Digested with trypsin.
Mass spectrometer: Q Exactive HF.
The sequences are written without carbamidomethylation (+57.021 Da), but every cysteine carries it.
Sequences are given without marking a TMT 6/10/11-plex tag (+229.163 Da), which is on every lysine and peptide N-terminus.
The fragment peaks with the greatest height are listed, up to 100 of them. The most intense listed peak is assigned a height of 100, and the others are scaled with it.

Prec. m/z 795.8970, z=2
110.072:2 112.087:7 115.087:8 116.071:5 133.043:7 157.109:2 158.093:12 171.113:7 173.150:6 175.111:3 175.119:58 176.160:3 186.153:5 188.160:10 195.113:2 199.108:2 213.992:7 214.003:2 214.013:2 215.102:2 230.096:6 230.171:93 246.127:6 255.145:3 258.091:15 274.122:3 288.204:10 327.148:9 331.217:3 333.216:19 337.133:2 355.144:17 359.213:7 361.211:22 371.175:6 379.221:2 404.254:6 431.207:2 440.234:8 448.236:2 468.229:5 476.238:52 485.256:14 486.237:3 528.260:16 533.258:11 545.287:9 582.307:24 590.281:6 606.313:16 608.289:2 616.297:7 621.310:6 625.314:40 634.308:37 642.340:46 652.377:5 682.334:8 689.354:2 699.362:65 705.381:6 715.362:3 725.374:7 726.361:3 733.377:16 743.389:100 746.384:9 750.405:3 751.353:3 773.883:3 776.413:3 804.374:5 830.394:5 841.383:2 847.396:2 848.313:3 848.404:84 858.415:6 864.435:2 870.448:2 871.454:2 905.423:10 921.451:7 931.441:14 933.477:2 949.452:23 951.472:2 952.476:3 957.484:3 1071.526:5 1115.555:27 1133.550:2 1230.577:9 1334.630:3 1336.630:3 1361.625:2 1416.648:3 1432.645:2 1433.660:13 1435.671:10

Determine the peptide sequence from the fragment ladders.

The precursor at m/z 795.8970 with charge 2+ has a neutral mass of 1589.779 Da.

y-ion series, C-terminus onward, starting at 19.018 (water plus a proton):
y1 175.119: +156.101 = R
y2 288.204: +113.085 = L/I
y3 448.236: +160.032 = C(+57.02)
y4 545.287: +97.051 = P
y5 642.340: +97.053 = P
y6 743.389: +101.049 = T
y7 858.415: +115.026 = D
y8 957.484: +99.069 = V
y10 1115.555: +158.071 = a gap, perhaps A + S, or G + T
y11 1230.577: +115.022 = D
MH+ exceeds the last y ion by 360.21, corresponding to M with the terminal +229.16

b series, reading in from the N-terminus, initial value a proton (1.007):
b1 361.211: +360.204 = M with the terminal +229.16
b2 476.238: +115.027 = D
b3 533.258: +57.020 = G
b4 634.308: +101.050 = T
b5 733.377: +99.069 = V
b6 848.404: +115.027 = D
b7 949.452: +101.048 = T

MDGTVDTPPCLR, calculated mass 1589.774 Da, is the peptide that was matched. Note that the steps do not separate L from I.

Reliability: 99%
Fragment annotation: y1+ = 175.119 | y2+ = 288.204 | y3+ = 448.236 | y4+ = 545.287 | y5+ = 642.340 | y6+ = 743.389 | y7+ = 858.415 | y8+ = 957.484 | y10+ = 1115.555 | y11+ = 1230.577 | b1+ = 361.211 | b2+ = 476.238 | b3+ = 533.258 | b4+ = 634.308 | b5+ = 733.377 | b6+ = 848.404 | b7+ = 949.452 | y1-H2O+ = 157.109 | y1-NH3+ = 158.093 | y3-NH3+ = 431.207 | y4-NH3+ = 528.260 | y5-NH3+ = 625.314 | y6-H2O+ = 725.374 | y6-NH3+ = 726.361 | y7-NH3+ = 841.383 | b4-H2O+ = 616.297 | b5-H2O+ = 715.362 | b6-H2O+ = 830.394 | b7-H2O+ = 931.441 | a1+ = 333.216 | a4+ = 606.313 | a5+ = 705.381 | a7+ = 921.451 | TP-CO internal = 171.113 | PP internal = 195.113 | TP internal = 199.108 | VD internal = 215.102 | PC-CO internal = 230.096 | CL-CO internal = 246.127 | PC internal = 258.091 | CL internal = 274.122 | PPC internal = 355.144 | PCL internal = 371.175 | PPCL internal = 468.229 | immonium R-NH3 = 112.087 | immonium C(cam) = 133.043 | intact tag = 230.171